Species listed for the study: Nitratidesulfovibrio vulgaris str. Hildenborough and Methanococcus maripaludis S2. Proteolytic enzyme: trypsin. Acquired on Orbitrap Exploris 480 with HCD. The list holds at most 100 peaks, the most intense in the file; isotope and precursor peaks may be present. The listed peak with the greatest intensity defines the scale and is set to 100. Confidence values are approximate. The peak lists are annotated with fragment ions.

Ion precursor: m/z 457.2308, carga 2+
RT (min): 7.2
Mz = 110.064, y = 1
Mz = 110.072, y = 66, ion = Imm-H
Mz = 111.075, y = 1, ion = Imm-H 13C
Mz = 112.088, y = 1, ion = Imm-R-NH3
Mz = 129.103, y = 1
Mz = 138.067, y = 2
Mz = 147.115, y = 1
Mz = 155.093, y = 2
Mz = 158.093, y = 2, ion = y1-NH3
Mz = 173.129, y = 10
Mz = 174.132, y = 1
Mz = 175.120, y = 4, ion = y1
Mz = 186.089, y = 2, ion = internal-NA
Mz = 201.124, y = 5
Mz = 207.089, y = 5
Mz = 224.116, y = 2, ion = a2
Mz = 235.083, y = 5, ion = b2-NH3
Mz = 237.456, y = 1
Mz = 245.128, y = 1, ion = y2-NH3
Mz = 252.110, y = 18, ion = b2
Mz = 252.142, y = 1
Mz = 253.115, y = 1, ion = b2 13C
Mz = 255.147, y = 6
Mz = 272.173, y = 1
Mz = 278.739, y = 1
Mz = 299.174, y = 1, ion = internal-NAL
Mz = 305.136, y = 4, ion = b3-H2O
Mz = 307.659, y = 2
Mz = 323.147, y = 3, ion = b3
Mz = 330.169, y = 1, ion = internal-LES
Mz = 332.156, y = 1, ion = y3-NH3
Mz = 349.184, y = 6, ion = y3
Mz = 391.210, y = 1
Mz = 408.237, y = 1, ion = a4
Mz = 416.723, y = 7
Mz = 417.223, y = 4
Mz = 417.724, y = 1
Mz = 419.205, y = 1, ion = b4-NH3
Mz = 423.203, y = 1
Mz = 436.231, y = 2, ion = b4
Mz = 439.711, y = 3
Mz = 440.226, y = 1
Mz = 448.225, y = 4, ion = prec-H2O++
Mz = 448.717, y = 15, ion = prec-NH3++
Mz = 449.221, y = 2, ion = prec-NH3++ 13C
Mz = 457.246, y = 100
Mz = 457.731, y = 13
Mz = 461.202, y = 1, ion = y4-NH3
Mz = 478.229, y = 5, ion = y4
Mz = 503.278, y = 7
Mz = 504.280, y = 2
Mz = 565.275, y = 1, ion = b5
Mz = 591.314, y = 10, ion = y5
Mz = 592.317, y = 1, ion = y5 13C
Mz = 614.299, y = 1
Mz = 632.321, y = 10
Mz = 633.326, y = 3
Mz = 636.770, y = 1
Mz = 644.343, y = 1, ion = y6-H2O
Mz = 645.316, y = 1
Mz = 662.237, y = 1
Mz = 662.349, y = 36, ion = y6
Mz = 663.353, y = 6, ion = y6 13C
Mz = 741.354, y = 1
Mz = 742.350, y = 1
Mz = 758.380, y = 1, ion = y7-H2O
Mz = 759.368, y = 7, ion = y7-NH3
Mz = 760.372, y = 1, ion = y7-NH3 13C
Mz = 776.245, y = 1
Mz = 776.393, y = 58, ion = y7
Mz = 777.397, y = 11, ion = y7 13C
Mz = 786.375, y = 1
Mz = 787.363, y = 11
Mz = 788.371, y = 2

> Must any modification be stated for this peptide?
No, there is none to report.

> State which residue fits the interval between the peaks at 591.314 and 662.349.
The difference is 71.035, which corresponds to alanine (A), residue mass 71.037.

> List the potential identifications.
#1 HNALESSR (prob. 0.99)